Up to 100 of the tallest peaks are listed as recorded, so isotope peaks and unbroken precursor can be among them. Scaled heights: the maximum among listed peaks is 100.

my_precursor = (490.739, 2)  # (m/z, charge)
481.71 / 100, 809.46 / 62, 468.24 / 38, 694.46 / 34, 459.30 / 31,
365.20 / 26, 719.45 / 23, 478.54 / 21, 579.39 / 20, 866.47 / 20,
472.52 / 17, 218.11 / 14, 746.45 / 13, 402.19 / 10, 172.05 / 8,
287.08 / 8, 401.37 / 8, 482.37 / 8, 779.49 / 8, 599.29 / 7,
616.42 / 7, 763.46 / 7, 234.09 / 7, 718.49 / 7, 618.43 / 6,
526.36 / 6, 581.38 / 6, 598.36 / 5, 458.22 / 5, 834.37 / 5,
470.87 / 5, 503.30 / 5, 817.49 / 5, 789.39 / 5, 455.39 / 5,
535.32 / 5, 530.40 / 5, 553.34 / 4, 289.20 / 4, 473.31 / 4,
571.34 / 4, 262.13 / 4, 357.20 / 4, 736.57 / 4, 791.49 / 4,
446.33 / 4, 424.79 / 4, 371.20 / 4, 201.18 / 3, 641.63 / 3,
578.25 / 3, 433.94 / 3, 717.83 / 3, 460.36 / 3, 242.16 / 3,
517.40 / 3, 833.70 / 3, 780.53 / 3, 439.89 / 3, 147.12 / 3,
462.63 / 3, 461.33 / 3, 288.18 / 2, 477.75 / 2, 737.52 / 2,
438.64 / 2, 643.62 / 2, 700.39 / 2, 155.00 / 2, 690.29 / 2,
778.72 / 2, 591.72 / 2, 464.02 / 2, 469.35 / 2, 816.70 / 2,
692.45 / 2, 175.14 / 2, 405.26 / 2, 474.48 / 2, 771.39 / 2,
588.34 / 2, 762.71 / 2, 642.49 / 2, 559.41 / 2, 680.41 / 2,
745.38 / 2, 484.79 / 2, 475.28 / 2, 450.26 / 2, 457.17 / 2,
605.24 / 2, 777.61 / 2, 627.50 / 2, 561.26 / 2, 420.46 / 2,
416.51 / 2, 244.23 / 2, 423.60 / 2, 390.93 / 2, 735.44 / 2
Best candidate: (cam)-GGDDTLFAK
Confidence: 80%
Runners-up: something unlisted (20%)
Neutral mass: 979.463 Da
Fragment matches: 481.71 [precursor-18^2], 809.46 [y7], 694.46 [y6], 365.20 [y3], 478.54 [y4], 579.39 [y5], 866.47 [y8], 218.11 [y2], 402.19 [b4], 172.05 [b2], 287.08 [b3], 616.42 [b6], 763.46 [b7], 598.36 [b6-18], 834.37 [b8], 503.30 [b5], 791.49 [y7-18], 201.18 [y2-17], 147.12 [y1]

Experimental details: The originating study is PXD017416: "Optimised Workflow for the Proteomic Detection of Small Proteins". Sample: Bacillus subtilis subsp. subtilis str. 168. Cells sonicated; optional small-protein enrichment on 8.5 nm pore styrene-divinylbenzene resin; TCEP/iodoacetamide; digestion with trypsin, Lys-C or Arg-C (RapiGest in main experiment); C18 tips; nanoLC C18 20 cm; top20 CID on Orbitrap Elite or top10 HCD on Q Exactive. The sample: strain: 168 trp+; material: cells; extract: trypsin digest; method: LTQ Orbitrap Elite, CID. The peptides result from digestion with trypsin. Note that fragmentation was by CID. Fragment tolerance: 0.5 m/z.